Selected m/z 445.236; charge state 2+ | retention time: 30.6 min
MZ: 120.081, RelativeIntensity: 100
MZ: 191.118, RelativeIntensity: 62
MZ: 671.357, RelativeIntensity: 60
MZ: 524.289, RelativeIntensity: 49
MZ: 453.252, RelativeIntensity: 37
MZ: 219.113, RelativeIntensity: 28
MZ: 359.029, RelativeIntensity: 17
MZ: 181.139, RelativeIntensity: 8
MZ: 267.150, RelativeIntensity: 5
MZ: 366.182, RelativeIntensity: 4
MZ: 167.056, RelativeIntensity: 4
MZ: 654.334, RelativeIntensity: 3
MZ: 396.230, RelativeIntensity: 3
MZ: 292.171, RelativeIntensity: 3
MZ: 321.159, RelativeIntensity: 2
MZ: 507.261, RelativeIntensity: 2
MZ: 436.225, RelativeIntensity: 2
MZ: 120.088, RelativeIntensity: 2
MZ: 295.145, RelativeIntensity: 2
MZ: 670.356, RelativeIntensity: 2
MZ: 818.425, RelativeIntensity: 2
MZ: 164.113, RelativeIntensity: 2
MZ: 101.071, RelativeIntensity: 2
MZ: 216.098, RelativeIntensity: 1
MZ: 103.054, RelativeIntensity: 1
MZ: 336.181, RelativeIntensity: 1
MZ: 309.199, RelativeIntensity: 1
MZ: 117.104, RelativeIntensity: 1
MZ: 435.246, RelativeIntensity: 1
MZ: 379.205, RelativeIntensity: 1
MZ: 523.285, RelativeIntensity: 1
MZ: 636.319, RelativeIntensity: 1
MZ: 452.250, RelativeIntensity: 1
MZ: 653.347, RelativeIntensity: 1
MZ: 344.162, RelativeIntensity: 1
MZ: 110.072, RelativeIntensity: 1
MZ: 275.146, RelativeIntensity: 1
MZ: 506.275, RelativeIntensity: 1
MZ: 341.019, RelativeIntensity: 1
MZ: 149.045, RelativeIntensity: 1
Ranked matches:
#1 AFFAGSQR[Label:13C(6)] (high, 99%)
Modifications: a heavy SILAC label on R8; Molecular formula: C34[13C]6H58N12O11; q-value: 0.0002; Source protein: Neutral alpha-glucosidase AB (GANAB, Q14697); Measured neutral mass: 888.457 Da; Order not shown by the fragments: none
Ions assigned:
MZ: 120.081, RelativeIntensity: 100, ion: Imm-F
MZ: 191.118, RelativeIntensity: 62, ion: a2
MZ: 671.357, RelativeIntensity: 60, ion: y6
MZ: 524.289, RelativeIntensity: 49, ion: y5
MZ: 453.252, RelativeIntensity: 37, ion: y4
MZ: 219.113, RelativeIntensity: 28, ion: b2
MZ: 359.029, RelativeIntensity: 17, ion: none
MZ: 181.139, RelativeIntensity: 8, ion: y1
MZ: 267.150, RelativeIntensity: 5, ion: int(FF-CO)
MZ: 366.182, RelativeIntensity: 4, ion: b3
MZ: 167.056, RelativeIntensity: 4, ion: none
MZ: 654.334, RelativeIntensity: 3, ion: y6-NH3
MZ: 396.230, RelativeIntensity: 3, ion: y3
MZ: 292.171, RelativeIntensity: 3, ion: y2-NH3
MZ: 321.159, RelativeIntensity: 2, ion: none
MZ: 507.261, RelativeIntensity: 2, ion: y5-NH3
MZ: 436.225, RelativeIntensity: 2, ion: parent-H2O++
MZ: 120.088, RelativeIntensity: 2, ion: none
MZ: 295.145, RelativeIntensity: 2, ion: int(FF)
MZ: 670.356, RelativeIntensity: 2, ion: none
MZ: 818.425, RelativeIntensity: 2, ion: y7
MZ: 164.113, RelativeIntensity: 2, ion: y1-NH3
MZ: 101.071, RelativeIntensity: 2, ion: Imm-Q
MZ: 216.098, RelativeIntensity: 1, ion: int(SQ)
MZ: 103.054, RelativeIntensity: 1, ion: none
MZ: 336.181, RelativeIntensity: 1, ion: y6++
MZ: 309.199, RelativeIntensity: 1, ion: y2
MZ: 117.104, RelativeIntensity: 1, ion: none
MZ: 435.246, RelativeIntensity: 1, ion: y4-H2O
MZ: 379.205, RelativeIntensity: 1, ion: y3-NH3
MZ: 523.285, RelativeIntensity: 1, ion: none
MZ: 636.319, RelativeIntensity: 1, ion: none
MZ: 452.250, RelativeIntensity: 1, ion: none
MZ: 653.347, RelativeIntensity: 1, ion: y6-H2O
MZ: 344.162, RelativeIntensity: 1, ion: none
MZ: 110.072, RelativeIntensity: 1, ion: none
MZ: 275.146, RelativeIntensity: 1, ion: none
MZ: 506.275, RelativeIntensity: 1, ion: y5-H2O
MZ: 341.019, RelativeIntensity: 1, ion: none
MZ: 149.045, RelativeIntensity: 1, ion: none

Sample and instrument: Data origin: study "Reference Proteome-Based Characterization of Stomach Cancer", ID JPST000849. Source organism: Homo sapiens. Sample details: strain: SNU-1; material: cells; health: stomach cancer; fraction: fraction 7. The sample was digested using trypsin. Data were collected with HCD fragmentation on Q Exactive.